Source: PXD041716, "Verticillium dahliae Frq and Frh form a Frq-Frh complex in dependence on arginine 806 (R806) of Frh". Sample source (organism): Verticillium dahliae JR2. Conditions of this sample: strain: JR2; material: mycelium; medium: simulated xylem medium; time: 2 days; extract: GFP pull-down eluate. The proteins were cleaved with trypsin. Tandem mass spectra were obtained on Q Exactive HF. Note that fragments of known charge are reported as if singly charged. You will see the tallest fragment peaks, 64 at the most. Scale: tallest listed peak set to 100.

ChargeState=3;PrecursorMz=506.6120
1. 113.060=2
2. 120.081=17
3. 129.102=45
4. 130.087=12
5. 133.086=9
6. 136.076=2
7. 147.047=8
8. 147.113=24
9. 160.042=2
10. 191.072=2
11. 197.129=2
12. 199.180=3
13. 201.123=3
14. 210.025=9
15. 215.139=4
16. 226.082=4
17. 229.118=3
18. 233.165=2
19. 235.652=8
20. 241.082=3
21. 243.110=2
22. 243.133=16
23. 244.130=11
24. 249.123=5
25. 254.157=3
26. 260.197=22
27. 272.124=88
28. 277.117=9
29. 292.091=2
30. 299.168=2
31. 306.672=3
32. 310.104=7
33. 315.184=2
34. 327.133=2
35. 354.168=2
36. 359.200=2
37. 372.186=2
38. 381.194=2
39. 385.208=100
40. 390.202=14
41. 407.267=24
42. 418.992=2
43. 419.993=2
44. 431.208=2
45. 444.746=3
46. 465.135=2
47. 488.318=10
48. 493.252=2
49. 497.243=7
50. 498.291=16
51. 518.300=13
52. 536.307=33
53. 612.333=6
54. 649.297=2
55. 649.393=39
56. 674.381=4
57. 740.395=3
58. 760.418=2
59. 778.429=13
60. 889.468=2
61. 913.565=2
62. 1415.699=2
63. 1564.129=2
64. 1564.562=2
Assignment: [Carbamidomethyl]-VDLLNQEIEFLK (confidence 75%); else something unlisted (confidence 25%)
Observed mass: 1516.814 Da
Assignments:
120.081 → immonium F
129.102 → a1
130.087 → y1-17
147.113 → y1
201.123 → internal DL-28
215.139 → internal EI-28
229.118 → internal DL
243.110 → internal NQ
243.133 → internal EI
244.130 → a2
249.123 → internal EF-28
260.197 → y2
272.124 → b2
277.117 → internal EF
385.208 → b3
390.202 → internal IEF
407.267 → y3
444.746 → y7-18^2
498.291 → b4
518.300 → y4-18
536.307 → y4
612.333 → b5
649.393 → y5
740.395 → b6
760.418 → y6-18
778.429 → y6
889.468 → y7-17